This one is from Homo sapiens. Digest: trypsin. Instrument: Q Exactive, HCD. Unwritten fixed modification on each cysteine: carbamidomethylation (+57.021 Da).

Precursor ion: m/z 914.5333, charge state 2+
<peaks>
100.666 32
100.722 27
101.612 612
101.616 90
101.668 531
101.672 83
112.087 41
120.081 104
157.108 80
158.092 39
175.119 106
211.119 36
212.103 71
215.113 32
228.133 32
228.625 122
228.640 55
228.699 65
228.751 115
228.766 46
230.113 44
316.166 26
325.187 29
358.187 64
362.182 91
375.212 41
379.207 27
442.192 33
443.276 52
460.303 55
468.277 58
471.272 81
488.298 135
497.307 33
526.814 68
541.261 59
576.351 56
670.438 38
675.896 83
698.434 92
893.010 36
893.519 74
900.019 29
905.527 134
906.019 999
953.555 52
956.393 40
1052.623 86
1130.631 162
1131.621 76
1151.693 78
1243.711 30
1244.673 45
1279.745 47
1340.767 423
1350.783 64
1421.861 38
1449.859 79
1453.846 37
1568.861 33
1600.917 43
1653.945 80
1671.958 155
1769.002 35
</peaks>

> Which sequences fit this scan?
RAFIPLPSAVVQAVFGR (0.99)

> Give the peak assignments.
mz,ion
112.087,Imm-R-NH3
120.081,Imm-F
157.108,y1-H2O
158.092,y1-NH3
175.119,y1
211.119,b2-NH3
215.113,y2-NH3
228.133,int. VQ
358.187,b3-NH3
362.182,y3-NH3
375.212,b3
379.207,y3
460.303,a4
468.277,b9-H2O++
471.272,b4-NH3
488.298,b4
526.814,b10++
576.351,b11++
670.438,a6
675.896,b13++
698.434,b6
905.527,parent-H2O++
906.019,parent-NH3++
953.555,b9
1052.623,b10
1130.631,y11
1151.693,b11
1243.711,y12
1279.745,b12
1340.767,y13
1350.783,b13
1421.861,a14
1449.859,b14
1453.846,y14
1600.917,y15
1653.945,b16
1671.958,y16

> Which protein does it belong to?
Epimerase family protein SDR39U1 (SDR39U1, Q9NRG7), residues 239 to 255.

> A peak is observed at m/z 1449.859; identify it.
The peak at m/z 1449.859 belongs to b14, i.e. the first 14 residues (RAFIPLPSAVVQAV), charge 1+.

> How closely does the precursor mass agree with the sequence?
Calculation gives m/z 914.5332, hence an error of +0.1 ppm.